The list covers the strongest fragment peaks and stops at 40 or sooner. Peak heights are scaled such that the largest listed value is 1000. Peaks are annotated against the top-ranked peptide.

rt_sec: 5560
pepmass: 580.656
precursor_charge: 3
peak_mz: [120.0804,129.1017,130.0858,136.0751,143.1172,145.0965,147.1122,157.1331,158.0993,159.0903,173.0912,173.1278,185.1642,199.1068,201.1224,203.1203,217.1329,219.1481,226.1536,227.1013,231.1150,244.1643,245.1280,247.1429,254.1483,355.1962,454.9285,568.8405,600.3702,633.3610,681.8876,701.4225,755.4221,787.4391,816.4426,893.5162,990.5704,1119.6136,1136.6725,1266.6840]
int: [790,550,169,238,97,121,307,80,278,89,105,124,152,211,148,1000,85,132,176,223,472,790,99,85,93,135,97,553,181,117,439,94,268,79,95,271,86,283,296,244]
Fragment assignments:
y1	147.1122
y2	244.1643
y10	1136.6725
y10(2+)	568.8405
y11(2+)	633.3610
y12(2+)	681.8876
y12(3+)	454.9285
y13(2+)	755.4221
b2	231.1150
y1-H2O	129.1017
y1-NH3	130.0858
y2-H2O	226.1536
y3-H2O	355.1962
a2	203.1203
internal PE-CO	199.1068
internal FP-CO	217.1329
internal VF-CO	219.1481
internal PE	227.1013
internal FP	245.1280
internal VF	247.1429
imm. F	120.0804
Match: MVFPEPVIRQAVEPK (very likely)
PTMs: none | Elemental formula: C80H130N20O21S | Matched intensity: 71% | Cleavages seen: 6 of 14

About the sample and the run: Cleavage enzyme: trypsin. Mass spectrometer: Q Exactive Plus. Fragmentation method: HCD.